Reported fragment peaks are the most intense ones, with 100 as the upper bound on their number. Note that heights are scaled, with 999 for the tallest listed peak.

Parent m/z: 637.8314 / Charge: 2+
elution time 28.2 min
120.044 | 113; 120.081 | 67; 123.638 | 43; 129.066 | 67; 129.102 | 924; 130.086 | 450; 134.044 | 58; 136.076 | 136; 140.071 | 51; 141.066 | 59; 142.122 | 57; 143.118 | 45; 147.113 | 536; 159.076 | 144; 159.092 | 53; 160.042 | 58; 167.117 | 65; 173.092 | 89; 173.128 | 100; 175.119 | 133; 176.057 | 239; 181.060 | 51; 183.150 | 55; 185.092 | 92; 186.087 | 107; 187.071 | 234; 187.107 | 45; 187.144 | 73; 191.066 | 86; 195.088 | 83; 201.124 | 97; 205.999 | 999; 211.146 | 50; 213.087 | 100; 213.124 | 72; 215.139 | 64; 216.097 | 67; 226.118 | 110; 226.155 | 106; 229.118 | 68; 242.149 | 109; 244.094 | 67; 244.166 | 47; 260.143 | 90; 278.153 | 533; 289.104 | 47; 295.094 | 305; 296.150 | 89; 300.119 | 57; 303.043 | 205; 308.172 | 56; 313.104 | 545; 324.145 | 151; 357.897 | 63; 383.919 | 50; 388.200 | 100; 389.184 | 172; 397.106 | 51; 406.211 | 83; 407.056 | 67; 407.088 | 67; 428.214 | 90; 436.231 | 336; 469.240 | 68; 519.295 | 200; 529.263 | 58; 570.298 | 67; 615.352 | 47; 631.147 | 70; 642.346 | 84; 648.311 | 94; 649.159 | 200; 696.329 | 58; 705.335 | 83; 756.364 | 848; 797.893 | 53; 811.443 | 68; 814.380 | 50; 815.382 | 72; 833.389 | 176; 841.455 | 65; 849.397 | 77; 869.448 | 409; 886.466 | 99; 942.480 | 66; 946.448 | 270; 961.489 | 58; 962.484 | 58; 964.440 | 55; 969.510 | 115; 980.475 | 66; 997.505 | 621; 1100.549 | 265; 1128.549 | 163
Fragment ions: 147.11: y1, 278.15: y2, 406.21: y3, 519.30: y4, 187.07: b2, 244.09: b3, 756.36: b7, 869.45: b8, 997.51: b9, 1128.55: b10, 129.10: y1-18, 130.09: y1-17, 260.14: y2-18, 388.20: y3-18, 389.18: y3-17, 980.48: b9-17, 159.08: a2, 216.10: a3, 841.46: a8, 969.51: a9, 1100.55: a10
Sequence: GEGQRIDIQMK
Match confidence: very strong, 99%
Chemical formula: C52H91N17O18S
Calculated mass: 1273.6449 Da
Mass error: +2.6 ppm
Explained intensity: 44%
Specificity: one end was not made by the enzyme
Order not fixed by the main ion series: G1-E2, Q4-D7

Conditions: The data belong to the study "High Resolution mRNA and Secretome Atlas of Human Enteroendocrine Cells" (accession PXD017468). The specimen is from Homo sapiens. Conditions of this sample: material: organoid conditioned medium; treatment: forskolin; dose: 10 µM; time: 24 h secretion after 5 days differentiation; extract: 10 kDa filtrate, endogenous peptides. The digesting enzyme was trypsin. MS instrument: Q Exactive HF | fragmentation: HCD.